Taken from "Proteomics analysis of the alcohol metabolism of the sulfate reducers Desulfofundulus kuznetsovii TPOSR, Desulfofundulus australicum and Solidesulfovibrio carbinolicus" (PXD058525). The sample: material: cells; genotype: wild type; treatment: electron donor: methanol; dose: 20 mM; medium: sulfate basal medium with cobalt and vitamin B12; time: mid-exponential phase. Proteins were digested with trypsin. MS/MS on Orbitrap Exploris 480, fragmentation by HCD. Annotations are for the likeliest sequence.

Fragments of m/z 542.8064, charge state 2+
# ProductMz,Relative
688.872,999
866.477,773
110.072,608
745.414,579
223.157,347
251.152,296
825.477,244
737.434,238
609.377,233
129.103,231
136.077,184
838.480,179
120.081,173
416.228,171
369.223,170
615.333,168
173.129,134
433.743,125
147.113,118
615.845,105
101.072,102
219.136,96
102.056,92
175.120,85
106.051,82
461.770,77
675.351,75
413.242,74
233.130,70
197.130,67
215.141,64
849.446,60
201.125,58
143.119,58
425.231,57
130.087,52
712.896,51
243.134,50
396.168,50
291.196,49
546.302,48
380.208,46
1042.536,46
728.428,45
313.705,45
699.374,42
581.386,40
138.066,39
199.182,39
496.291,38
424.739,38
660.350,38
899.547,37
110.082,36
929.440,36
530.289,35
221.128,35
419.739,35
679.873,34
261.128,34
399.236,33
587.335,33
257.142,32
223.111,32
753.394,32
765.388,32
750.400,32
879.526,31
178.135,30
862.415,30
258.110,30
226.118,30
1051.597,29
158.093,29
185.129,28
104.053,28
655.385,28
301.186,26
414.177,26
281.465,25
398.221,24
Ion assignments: 106.05 y1 | 219.14 y2 | 399.24 b3 | 496.29 b4 | 609.38 b5 | 737.43 b6 | 369.22 b6^2 | 866.48 b7 | 433.74 b7^2 | 201.13 y2-18 | 849.45 b7-17 | 424.74 b7-18^2 | 425.23 b7-17^2 | 838.48 a7 | 101.07 imm Q | 102.06 imm E
Call: LREPLQELS
Confidence: almost certain
PTMs: none
Elemental formula: C47H81N13O16
Calculated monoisotopic mass: 1083.5924 Da
Error: +5.4 ppm
Share of listed intensity explained: 27%
Cleavages seen: 6 of 8
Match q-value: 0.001
Source protein: CDP-diacylglycerol--serine O-phosphatidyltransferase (pssA, A0A4V0YR13)
Observed mass: 1083.598 Da
Residues the ladder does not order: L1-E3